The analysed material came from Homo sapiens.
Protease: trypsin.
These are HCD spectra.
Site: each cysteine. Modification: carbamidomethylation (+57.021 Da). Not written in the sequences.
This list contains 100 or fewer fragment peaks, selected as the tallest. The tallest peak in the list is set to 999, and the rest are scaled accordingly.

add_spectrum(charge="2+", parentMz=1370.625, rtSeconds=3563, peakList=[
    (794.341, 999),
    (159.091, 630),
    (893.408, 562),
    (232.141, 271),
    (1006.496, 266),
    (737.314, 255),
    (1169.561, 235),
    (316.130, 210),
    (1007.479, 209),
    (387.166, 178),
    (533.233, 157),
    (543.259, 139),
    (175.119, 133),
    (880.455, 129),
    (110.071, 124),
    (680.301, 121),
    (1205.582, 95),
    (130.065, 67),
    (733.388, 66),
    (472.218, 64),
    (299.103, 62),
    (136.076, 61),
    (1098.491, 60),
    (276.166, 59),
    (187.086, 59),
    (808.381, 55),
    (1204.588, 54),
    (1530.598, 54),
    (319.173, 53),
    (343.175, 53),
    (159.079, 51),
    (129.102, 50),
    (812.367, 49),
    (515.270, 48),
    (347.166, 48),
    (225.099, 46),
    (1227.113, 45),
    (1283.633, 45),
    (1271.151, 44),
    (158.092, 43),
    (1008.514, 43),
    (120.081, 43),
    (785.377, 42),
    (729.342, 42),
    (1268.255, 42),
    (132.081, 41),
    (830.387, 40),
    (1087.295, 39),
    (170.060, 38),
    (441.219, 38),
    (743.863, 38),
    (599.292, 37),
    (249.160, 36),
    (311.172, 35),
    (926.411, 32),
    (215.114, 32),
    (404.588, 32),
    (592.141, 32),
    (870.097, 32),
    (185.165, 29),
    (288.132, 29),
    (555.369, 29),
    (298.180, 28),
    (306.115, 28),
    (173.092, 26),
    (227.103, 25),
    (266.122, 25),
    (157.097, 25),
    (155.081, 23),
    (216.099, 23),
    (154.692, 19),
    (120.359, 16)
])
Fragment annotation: 175.119: y(1) +R, 232.141: y(2) +G, 347.166: y(3) +D, 533.233: y(5) +GE, 680.301: y(6) +F, 737.314: y(7) +G, 794.341: y(8) +G, 893.408: y(9) +V, 1006.496: y(10) +L, 1169.561: y(11) +Y, 158.092: y(1)-NH3, 215.114: y(2)-NH3, 129.102: internal-VG-CO, 157.097: internal-VG, 110.071: imm. H, 120.081: imm. F, 136.076: imm. Y, 159.091: imm. W
Sequence: (carb)-M(ox)GHRTCLWNDQLYLVGGFGEDGR
ID confidence: 0.90
Not ruled out: -
Modified residues: carbamylation on the N-terminus and oxidation on M1
Molecular formula: C117H174N36O37S2
Monoisotopic mass: 2739.2282 Da
Explained intensity: 58%
Protein match: Kelch domain-containing protein 9 (KLHDC9, Q8NEP7)
Order not fixed by the main ion series: M1-L12, G19-E20